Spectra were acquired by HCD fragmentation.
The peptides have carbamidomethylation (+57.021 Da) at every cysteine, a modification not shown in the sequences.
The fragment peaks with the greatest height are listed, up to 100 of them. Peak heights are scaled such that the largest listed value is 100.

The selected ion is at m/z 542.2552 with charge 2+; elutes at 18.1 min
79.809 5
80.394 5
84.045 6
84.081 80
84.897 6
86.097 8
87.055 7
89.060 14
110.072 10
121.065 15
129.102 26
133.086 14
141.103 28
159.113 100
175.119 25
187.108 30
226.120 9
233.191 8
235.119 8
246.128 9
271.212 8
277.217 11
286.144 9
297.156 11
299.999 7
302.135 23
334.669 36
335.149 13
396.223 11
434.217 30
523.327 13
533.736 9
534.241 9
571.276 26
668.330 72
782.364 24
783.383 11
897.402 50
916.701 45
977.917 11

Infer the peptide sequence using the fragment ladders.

For the precursor at m/z 542.2552 in charge state 2+, the neutral mass is 1082.496 Da.

y series from the C-terminal end, starting value H2O + H+ (19.018):
y1 175.119: +156.101 = R
y2 335.149: +160.030 = C(+57.02)
y3 434.217: +99.068 = V
y4 571.276: +137.059 = H
y5 668.330: +97.054 = P
y6 782.364: +114.034 = N
y7 897.402: +115.038 = D
MH+ minus the last y ion: 186.10 = a gap that may be S + V (this step gives no order)

In the b series, reading runs from the N-terminus and begins at a proton (1.007):
b2 187.108: +186.101 = a gap that may be S + V (this step gives no order)
b3 302.135: +115.027 = D

These singly charged ions give only part of the sequence: (186.101 Da)DNPHVCR.

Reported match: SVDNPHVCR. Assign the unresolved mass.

SV weighs 186.100, for the gap of 186.101.
Whole peptide: calculated 1082.493 Da, measured 1082.496.

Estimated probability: 99%
Marked peaks: 87.06 -> immonium N, 110.07 -> immonium H, 159.11 -> a(2), 175.12 -> y(1), 187.11 -> b(2), 235.12 -> internal PH, 286.14 -> y(4)++, 302.14 -> b(3), 334.67 -> y(5)++, 335.15 -> y(2), 434.22 -> y(3), 533.74 -> parent-NH3++, 534.24 -> parent-NH3++ isotope, 571.28 -> y(4), 668.33 -> y(5), 782.36 -> y(6), 897.40 -> y(7)